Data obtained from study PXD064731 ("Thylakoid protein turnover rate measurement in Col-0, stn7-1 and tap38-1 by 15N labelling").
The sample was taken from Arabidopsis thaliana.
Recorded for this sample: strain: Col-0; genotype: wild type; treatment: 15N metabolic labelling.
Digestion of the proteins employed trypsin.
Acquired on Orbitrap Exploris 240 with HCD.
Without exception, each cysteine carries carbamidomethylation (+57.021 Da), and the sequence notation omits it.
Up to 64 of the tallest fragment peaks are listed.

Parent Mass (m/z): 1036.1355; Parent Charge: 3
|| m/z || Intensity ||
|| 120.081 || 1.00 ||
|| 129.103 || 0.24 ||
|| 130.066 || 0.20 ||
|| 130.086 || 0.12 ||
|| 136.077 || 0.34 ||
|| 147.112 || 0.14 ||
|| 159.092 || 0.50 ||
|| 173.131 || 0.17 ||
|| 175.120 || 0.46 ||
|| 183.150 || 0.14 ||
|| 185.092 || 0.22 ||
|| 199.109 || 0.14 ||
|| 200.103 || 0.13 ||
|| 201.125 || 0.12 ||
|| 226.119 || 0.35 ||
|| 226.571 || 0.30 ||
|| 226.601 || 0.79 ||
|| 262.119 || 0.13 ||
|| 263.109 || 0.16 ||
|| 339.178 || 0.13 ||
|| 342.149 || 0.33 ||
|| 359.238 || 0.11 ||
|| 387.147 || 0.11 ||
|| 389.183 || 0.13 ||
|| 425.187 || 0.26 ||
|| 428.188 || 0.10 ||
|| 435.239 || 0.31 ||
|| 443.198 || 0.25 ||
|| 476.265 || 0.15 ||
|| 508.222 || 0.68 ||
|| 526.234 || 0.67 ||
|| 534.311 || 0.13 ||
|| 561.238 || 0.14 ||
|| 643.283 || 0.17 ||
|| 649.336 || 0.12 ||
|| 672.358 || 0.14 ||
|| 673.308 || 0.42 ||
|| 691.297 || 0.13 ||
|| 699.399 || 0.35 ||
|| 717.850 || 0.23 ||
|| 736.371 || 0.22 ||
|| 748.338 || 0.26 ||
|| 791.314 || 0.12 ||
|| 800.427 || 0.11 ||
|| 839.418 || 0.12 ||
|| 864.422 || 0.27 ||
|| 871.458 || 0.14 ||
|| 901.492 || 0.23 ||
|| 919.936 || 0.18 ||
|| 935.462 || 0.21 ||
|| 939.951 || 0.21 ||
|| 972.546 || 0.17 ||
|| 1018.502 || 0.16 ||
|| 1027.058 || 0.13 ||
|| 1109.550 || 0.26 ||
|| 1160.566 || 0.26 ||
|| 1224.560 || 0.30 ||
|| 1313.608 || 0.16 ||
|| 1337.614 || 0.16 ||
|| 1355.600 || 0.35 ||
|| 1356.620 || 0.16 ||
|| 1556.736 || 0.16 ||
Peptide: QMVTTFGMSDIGPWSLMDSSAQSDVIM(+15.99)R (confidence 90%)
Modified residues: oxidation on M27; Theoretical neutral mass: 3105.3916 Da; Mass error: -2.2 ppm; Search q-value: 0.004
Fragment matches: 120.08: immonium F; 159.09: immonium W; 175.12: y1; 342.15: b3-NH3; 435.24: y3; 443.20: b4-NH3; 534.31: y4; 649.34: y5; 736.37: y6; 748.34: b7-NH3; 800.43: y7-CH4SO; 864.42: y7; 919.94: y16++; 935.46: y8; 1160.57: y11-CH4SO; 1224.56: y11; 1355.60: y12